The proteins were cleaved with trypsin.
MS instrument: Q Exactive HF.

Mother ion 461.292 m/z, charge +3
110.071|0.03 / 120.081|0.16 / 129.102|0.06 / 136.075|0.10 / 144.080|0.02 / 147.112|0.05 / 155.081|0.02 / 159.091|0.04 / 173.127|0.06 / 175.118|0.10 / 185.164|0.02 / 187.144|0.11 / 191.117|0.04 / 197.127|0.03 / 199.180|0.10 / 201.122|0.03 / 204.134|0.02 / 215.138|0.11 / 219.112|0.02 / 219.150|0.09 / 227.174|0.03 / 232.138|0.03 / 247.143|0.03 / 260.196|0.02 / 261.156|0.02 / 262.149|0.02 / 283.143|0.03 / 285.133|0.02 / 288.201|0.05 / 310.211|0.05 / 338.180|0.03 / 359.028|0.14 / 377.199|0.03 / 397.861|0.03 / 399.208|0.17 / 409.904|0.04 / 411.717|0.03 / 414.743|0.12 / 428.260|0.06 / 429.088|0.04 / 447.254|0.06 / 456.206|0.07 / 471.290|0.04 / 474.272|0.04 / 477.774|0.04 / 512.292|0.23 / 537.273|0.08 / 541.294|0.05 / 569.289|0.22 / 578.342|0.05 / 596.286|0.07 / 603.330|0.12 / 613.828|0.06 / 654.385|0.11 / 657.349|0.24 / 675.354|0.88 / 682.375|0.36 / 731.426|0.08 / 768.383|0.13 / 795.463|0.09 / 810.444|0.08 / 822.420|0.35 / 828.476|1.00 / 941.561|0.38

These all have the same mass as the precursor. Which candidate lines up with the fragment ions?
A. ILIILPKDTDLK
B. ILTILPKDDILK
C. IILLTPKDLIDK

Answer: B (ILTILPKDDILK).

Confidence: 99%
Marked peaks:
| m/z | ion |
|---|---|
| 129.10 | y1-H2O |
| 147.11 | y1 |
| 187.14 | y3²⁺ |
| 199.18 | a2 |
| 227.17 | b2 |
| 260.20 | y2 |
| 310.21 | b3-H2O |
| 414.74 | y7²⁺ |
| 456.21 | internal-PKDD |
| 471.29 | y8²⁺ |
| 569.29 | internal-PKDDI |
| 578.34 | y10²⁺ |
| 603.33 | y5 |
| 682.38 | internal-PKDDIL |
| 731.43 | y6 |
| 828.48 | y7 |
| 941.56 | y8 |